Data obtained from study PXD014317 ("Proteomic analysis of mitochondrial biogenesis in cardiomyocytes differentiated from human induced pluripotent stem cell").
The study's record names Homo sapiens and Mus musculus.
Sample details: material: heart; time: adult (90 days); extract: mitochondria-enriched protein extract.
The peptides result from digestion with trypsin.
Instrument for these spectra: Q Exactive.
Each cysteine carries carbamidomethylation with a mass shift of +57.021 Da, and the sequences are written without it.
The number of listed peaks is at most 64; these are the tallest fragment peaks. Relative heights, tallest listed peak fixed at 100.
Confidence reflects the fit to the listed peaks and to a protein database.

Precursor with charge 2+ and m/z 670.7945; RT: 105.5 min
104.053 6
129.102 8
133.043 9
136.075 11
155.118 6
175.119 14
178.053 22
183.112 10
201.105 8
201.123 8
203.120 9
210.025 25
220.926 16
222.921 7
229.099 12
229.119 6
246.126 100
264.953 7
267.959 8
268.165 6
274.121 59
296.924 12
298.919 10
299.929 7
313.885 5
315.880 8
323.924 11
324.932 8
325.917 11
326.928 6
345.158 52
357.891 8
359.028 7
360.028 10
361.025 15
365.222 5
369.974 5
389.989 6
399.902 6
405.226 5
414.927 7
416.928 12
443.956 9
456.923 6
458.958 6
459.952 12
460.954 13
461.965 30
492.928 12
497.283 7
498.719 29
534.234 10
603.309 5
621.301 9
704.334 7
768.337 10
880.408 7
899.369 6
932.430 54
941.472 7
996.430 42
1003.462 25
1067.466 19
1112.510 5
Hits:
- CLAPMM(ox)SEVMR (strong, 95%)
Modifications: oxidation on M6 | Formula: C53H93N15O17S4 | Precursor error: -0.9 ppm | Matched intensity: 54% | Protein: Trifunctional enzyme subunit alpha, mitochondrial (Hadha, Q8BMS1) | Location: 550-560 | Protein's organism: Mus musculus | Order not shown by the fragments: C1-L2, S7-E8, V9-M10
Peaks accounted for: 104.05 [Imm-M], 133.04 [a1], 175.12 [y1], 201.11 [int PM-28], 201.12 [int EV-28], 229.10 [int PM], 229.12 [int EV], 246.13 [a2], 274.12 [b2], 345.16 [b3], 405.23 [y3], 498.72 [y8^2+], 534.23 [y9^2+], 621.30 [y5], 704.33 [y6-64], 768.34 [y6], 899.37 [y7], 932.43 [y8-64], 996.43 [y8], 1003.46 [y9-64], 1067.47 [y9]